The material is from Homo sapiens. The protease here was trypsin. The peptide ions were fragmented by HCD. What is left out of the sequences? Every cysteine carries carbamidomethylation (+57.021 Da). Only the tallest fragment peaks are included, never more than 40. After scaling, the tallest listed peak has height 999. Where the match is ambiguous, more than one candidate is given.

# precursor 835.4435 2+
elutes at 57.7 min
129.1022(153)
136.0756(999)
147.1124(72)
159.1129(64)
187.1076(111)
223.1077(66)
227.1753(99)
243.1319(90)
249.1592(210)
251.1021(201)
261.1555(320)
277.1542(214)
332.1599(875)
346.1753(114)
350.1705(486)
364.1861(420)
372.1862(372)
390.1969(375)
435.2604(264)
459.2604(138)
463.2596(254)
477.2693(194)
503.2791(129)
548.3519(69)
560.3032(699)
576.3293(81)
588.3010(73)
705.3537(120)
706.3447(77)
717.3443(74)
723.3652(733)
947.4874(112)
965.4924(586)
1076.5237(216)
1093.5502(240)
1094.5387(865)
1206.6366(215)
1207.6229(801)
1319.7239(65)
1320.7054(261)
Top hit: VSYLLQEIYGIENK at M+1
Estimated confidence: moderate, 80%
Other candidates: VSYLLQ(+0.98)EIYGIENK [very weak, 10%]
Either deamidation, or the instrument picked a heavier isotope.
Measured neutral mass: 1668.872 Da (M+1 peak)
Annotation, taking the likeliest candidate:
y1-H2O: 129.10
Imm-Y: 136.08
y1: 147.11
a2: 159.11
b2: 187.11
SY-CO internal: 223.11
LL internal: 227.18
EI internal: 243.13
YL-CO internal: 249.16
SY internal: 251.10
y2: 261.16
YL internal: 277.15
b3-H2O: 332.16
SYL-H2O internal: 346.18
b3: 350.17
SYL internal: 364.19
y3-H2O: 372.19
y3: 390.20
a4: 435.26
b4: 463.26
SYLL internal: 477.27
y4: 503.28
y5: 560.30
y6-H2O: 705.35
y6-NH3: 706.34
y6: 723.37
y8-H2O: 947.49
y8: 965.49
y9-NH3: 1076.52
y9: 1093.55
y10: 1206.64
y11: 1319.72